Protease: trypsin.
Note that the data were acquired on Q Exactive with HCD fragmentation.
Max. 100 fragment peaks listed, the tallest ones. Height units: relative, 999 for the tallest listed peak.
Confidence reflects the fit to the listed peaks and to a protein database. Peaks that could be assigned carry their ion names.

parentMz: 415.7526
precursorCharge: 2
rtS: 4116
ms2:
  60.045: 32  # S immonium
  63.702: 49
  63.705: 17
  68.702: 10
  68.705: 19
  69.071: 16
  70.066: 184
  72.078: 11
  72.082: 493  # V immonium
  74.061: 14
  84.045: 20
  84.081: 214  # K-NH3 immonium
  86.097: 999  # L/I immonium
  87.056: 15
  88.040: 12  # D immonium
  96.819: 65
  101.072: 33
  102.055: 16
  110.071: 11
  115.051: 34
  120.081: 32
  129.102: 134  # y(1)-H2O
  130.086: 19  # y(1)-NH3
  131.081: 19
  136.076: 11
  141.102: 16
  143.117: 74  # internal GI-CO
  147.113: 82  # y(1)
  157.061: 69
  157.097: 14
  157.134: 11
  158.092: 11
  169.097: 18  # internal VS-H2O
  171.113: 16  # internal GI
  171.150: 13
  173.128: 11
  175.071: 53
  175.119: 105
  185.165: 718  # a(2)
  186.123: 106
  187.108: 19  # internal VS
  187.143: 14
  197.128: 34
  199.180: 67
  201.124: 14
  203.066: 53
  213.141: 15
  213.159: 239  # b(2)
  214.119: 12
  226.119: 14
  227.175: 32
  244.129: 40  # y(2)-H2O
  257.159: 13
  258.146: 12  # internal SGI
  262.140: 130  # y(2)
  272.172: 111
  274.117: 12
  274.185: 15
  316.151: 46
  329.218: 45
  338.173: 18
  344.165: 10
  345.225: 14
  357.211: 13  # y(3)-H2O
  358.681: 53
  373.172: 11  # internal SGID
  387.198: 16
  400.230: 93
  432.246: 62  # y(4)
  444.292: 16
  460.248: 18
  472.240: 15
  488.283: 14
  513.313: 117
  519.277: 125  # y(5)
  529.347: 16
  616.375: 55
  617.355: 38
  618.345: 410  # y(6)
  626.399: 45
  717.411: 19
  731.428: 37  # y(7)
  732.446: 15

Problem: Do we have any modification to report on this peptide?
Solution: The answer is no.

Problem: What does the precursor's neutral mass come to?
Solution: 829.491 Da, the result of (m/z minus 1.00728) times 2.

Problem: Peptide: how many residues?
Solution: Residues: 8.

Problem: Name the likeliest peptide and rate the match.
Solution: {"VIVSGIDK": "very strong"}
Likely also present: SDLLQPR, 2+, precursor 414.73. Ions: y(1) = 175.119; b(2) = 203.066; y(2) = 272.172; b(3) = 316.151; y(3) = 400.230; y(4) = 513.313; y(5) = 626.399